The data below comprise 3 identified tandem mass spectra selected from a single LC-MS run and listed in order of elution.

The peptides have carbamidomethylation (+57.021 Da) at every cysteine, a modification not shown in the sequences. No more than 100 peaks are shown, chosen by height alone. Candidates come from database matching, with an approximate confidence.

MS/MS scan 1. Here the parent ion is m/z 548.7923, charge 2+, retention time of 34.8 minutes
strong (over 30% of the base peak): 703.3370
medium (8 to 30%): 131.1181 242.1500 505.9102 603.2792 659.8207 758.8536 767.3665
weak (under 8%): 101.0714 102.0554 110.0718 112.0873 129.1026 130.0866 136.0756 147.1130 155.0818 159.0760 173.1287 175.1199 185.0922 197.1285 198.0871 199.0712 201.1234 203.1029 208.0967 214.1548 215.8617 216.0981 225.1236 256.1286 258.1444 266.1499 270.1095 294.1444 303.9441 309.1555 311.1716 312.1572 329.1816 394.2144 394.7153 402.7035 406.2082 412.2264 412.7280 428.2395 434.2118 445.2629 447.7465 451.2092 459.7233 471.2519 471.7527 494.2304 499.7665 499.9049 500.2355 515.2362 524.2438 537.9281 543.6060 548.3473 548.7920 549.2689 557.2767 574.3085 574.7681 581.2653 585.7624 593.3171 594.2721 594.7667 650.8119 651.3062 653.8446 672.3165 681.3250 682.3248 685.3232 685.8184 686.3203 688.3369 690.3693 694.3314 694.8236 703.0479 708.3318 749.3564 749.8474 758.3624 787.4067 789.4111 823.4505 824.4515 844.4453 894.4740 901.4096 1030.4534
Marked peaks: y(1) (175.12), y(6) (823.45), y(6)^2 (412.23), y(7) (894.47), y(7)^2 (447.75), b(2) (203.10), b(2)-H2O (185.09), b(3)-H2O (256.13), p^2 (548.79), R-NH3 immonium (112.09), Y immonium (136.08), y(6)^2 isotope (412.73), y(6) isotope (824.45)
Peptide: TTAPYKYPR (confidence 90%)
Theoretical neutral mass: 1095.5713 Da; Bonds covered: 3 of 8

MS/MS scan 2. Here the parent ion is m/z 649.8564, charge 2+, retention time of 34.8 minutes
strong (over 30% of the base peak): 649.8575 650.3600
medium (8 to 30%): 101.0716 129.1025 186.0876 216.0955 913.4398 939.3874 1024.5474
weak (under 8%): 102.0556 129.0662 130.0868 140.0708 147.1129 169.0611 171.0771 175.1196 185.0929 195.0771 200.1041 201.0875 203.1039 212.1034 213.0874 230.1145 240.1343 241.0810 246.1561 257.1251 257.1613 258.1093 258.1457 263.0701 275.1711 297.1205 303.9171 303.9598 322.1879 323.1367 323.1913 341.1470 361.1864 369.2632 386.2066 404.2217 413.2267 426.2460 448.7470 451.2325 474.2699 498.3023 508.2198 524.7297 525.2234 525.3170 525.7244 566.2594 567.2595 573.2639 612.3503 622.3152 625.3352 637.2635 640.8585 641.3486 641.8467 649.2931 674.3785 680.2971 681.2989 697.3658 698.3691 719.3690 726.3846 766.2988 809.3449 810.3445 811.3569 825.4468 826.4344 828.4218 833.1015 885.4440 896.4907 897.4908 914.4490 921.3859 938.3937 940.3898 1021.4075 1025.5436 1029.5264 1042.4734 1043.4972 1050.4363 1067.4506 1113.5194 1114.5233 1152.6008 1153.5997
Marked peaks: y(1) (147.11), y(2) (275.17), y(4) (474.27), y(6) (674.38), y(9) (1029.53), b(5) (625.34), b(6) (726.38), b(7) (825.45), b(7)^2 (413.23), b(8) (896.49), b(8)^2 (448.75), b(9) (1024.55), b(10) (1152.60), y(1)-H2O (129.10), y(1)-NH3 (130.09), y(2)-H2O (257.16), y(2)-NH3 (258.15), y(3)-NH3 (386.21), b(7)-H2O^2 (404.22), p-H2O^2 (640.86), p-NH3^2 (641.35), p^2 (649.86), Q immonium (101.07), E immonium (102.06), p-NH3^2 isotope (641.85), p^2 isotope (650.36), b(8) isotope (897.49), b(9) isotope (1025.54), b(10) isotope (1153.60)
Peptide: RLPEETVAQQK (confidence 99%)
Theoretical neutral mass: 1297.6990 Da; Bonds covered: 7 of 10
Further peaks fit a co-eluting peptide: ETQEENDEFR, 2+, precursor 648.77. Ions: y(1) (175.12), y(2) (322.19), y(3) (451.23), y(4) (566.26), y(5) (680.30), y(6) (809.34), y(7) (938.39)

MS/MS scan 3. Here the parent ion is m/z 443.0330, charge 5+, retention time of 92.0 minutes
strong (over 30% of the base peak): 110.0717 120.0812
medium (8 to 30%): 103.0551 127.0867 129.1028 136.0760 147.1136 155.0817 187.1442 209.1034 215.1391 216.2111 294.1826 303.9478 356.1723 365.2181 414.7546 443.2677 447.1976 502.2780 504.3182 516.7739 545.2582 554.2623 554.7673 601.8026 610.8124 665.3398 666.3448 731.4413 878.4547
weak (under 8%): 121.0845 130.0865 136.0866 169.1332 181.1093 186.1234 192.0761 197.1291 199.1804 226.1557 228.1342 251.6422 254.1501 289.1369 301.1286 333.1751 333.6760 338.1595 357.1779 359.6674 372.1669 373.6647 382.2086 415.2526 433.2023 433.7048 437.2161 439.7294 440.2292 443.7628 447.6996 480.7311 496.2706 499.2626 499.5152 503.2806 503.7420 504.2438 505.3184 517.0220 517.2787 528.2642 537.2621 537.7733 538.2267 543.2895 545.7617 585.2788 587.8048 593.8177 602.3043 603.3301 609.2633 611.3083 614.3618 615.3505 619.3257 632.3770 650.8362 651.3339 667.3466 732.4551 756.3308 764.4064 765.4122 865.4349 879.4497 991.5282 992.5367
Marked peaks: y(1) (147.11), y(2) (294.18), y(3) (365.22), y(4) (502.28), y(4)^2 (251.64), y(5) (665.34), y(5)^2 (333.18), y(6) (764.41), y(7) (878.45), y(7)^2 (439.73), y(8) (991.53), y(8)^2 (496.27), y(10)^2 (603.33), y(14)^3 (543.29), y(16)^3 (619.33), b(3) (356.17), b(7) (756.33), b(8)^2 (447.20), b(9)^2 (503.74), b(10)^2 (554.26), b(11)^2 (610.81), y(1)-H2O (129.10), y(1)-NH3 (130.09), b(3)-H2O (338.16), b(10)-H2O^2 (545.26), b(11)-H2O^2 (601.80), int(AH-CO) (181.11), int(LT-CO) (187.14), int(LT-H2O) (197.13), int(AH) (209.10), int(LT) (215.14), int(LN) (228.13), int(YH) (301.13), int(YHA) (372.17), int(AHID) (437.22), H immonium (110.07), F immonium (120.08), Y immonium (136.08), F immonium isotope (121.08), y(5)^2 isotope (333.68), b(3) isotope (357.18), y(7)^2 isotope (440.23), b(8)^2 isotope (447.70), y(4) isotope (503.28), b(9)^2 isotope (504.24), b(10)-H2O^2 isotope (545.76), b(10)^2 isotope (554.77), b(11)-H2O^2 isotope (602.30), b(11)^2 isotope (611.31), y(5) isotope (666.34), y(5) 2nd isotope (667.35), y(6) isotope (765.41), y(8) isotope (992.54)
Peptide: FAHIDGDHLTLLNVYHAFK (confidence 99%)
Theoretical neutral mass: 2210.1273 Da; Bonds covered: 14 of 18

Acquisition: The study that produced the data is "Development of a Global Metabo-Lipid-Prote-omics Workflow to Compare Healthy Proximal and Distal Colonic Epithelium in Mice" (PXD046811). The sample material stems from Mus musculus. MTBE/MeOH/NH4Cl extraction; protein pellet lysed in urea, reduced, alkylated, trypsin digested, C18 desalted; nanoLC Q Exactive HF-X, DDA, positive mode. Conditions of this sample: genotype: wild type; health: healthy. For digestion, trypsin was used. How were the spectra acquired? On Q Exactive HF-X, using HCD.